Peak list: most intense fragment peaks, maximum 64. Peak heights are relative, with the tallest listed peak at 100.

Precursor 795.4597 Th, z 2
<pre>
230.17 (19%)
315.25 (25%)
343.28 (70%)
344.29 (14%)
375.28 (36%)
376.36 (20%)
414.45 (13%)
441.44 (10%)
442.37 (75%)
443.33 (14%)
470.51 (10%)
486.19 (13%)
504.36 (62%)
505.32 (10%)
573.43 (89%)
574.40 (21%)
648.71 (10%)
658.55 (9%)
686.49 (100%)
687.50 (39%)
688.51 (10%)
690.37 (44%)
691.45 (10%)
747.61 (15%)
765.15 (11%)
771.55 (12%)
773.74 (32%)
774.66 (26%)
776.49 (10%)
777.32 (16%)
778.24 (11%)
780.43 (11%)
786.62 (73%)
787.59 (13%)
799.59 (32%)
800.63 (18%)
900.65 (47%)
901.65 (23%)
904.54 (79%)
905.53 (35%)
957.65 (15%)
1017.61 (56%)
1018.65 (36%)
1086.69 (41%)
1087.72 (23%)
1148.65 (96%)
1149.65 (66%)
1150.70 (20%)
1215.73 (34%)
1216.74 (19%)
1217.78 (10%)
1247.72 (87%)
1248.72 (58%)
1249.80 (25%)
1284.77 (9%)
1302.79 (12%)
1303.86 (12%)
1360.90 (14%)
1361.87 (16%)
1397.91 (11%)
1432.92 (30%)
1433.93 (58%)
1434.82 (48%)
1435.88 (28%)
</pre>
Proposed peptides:
1) [TMT6plex]-LVMLLTGEESIR (confidence 0.99)
Mods: a TMT 6/10/11-plex tag on the N-terminus; Chemical formula: C67[13C]4H125N16[15N]O21S; Mass error: -0.8 ppm; Bond coverage: 10 of 11; Order not shown by the fragments: I11-R12
Identified fragments: a1 = 315.25, b1 = 343.28, y3 = 375.28, a2 = 414.45, b2 = 442.37, b2 isotope = 443.33, y4 = 504.36, y4 isotope = 505.32, b3 = 573.43, b3 isotope = 574.40, a4 = 658.55, b4 = 686.49, b4 isotope = 687.50, y6 = 690.37, y6 isotope = 691.45, a5 = 771.55, precursor-H2O 2+ = 786.62, b5 = 799.59, b5 isotope = 800.63, b6 = 900.65, b6 isotope = 901.65, y8 = 904.54, y8 isotope = 905.53, b7 = 957.65, y9 = 1017.61, y9 isotope = 1018.65, b8 = 1086.69, b8 isotope = 1087.72, y10 = 1148.65, y10 isotope = 1149.65, b9 = 1215.73, b9 isotope = 1216.74, y11 = 1247.72, y11 isotope = 1248.72, b10-H2O = 1284.77, b10 = 1302.79, b10 isotope = 1303.86, b11-H2O = 1397.91

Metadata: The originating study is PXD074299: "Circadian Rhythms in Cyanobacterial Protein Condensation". The sample is from Synechococcus elongatus PCC 7942 = FACHB-805. Sample conditions: strain: PCC 7942; time: dawn; extract: soluble supernatant fraction. Proteins were subjected to digestion with trypsin. The measurements used Orbitrap Fusion Lumos as the mass spectrometer and CID for fragmentation. Fragment m/z values are accurate only to about 0.5.